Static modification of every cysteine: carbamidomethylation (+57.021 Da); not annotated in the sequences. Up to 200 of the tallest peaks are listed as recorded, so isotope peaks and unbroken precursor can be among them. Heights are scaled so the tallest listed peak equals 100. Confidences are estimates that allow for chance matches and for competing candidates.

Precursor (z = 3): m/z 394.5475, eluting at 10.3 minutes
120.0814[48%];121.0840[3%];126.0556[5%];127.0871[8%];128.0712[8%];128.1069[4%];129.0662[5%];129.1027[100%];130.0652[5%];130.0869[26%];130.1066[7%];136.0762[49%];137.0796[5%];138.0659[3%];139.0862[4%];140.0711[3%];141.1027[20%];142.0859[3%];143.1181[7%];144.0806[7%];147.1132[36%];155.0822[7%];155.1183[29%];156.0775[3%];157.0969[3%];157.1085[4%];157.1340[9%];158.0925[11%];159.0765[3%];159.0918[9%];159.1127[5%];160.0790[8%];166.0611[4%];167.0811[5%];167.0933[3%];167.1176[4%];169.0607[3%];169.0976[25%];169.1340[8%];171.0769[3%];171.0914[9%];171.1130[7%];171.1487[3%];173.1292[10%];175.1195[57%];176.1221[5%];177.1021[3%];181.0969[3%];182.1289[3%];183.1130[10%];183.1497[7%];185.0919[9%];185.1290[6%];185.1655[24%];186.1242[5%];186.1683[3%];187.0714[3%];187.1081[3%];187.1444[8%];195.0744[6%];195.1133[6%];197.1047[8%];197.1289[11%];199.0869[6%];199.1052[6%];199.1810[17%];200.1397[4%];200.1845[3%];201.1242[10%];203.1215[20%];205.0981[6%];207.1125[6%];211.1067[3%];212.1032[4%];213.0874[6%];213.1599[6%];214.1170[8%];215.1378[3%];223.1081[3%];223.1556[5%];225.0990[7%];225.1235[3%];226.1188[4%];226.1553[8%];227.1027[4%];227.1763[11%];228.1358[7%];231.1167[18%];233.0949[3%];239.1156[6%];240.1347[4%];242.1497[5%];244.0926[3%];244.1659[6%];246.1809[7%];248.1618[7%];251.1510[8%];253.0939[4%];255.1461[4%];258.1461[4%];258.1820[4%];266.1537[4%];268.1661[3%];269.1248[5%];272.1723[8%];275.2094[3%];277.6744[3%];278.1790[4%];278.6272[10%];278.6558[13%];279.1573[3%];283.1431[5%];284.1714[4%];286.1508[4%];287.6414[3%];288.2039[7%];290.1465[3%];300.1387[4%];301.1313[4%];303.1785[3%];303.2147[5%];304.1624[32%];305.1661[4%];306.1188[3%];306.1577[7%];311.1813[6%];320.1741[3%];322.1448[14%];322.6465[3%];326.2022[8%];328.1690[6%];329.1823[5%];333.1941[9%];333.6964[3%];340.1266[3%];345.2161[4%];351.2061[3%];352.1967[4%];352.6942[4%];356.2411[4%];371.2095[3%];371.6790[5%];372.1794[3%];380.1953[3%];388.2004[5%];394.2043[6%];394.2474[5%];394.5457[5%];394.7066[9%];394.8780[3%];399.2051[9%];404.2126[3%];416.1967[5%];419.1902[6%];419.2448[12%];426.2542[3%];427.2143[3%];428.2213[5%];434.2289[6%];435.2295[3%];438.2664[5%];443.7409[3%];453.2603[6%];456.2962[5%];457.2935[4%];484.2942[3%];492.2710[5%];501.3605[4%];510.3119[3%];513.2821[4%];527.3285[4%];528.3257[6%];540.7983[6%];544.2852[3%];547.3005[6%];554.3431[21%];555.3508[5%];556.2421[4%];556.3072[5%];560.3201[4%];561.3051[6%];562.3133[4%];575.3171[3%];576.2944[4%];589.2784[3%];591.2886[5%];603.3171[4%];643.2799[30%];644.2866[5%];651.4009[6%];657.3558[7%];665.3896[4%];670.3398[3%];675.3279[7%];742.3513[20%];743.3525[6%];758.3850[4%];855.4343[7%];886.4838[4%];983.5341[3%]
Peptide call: GGVILVSHDER [confident, 99%]
Modified residues: none | Mass error: +0.5 ppm | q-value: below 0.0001 | Protein: ATP-binding cassette sub-family F member 3 (ABCF3, Q9NUQ8) | Residues: 658-668 | Species: Homo sapiens | Observed mass: 1180.621 Da | Stretches of unproven order: G1-V3
Peak assignments:
mz,ion
157.1085,y1-H2O+
158.0925,y1-NH3+
175.1195,y1+
176.1221,y1+ isotope
186.1242,a3+
214.1170,b3+
278.6272,y4++
286.1508,y2-H2O+
304.1624,y2+
305.1661,y2+ isotope
322.1448,y5++
322.6465,y5++ isotope
371.6790,y6++
372.1794,y6++ isotope
394.5457,p+++
394.8780,p+++ isotope
419.1902,y3+
428.2213,y7++
643.2799,y5+
644.2866,y5+ isotope
742.3513,y6+
743.3525,y6+ isotope
855.4343,y7+

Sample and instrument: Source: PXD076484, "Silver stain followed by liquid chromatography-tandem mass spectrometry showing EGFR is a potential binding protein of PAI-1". Sample: Homo sapiens. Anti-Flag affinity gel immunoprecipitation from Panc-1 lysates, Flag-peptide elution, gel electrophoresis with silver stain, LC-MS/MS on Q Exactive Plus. Experimental condition: strain: Panc-1; material: pancreatic ductal adenocarcinoma cells; treatment: pull-down with bait Flag-PAI-1; extract: anti-Flag immunoprecipitate. The sample was digested using trypsin. Fragmentation: HCD; instrument: Q Exactive Plus.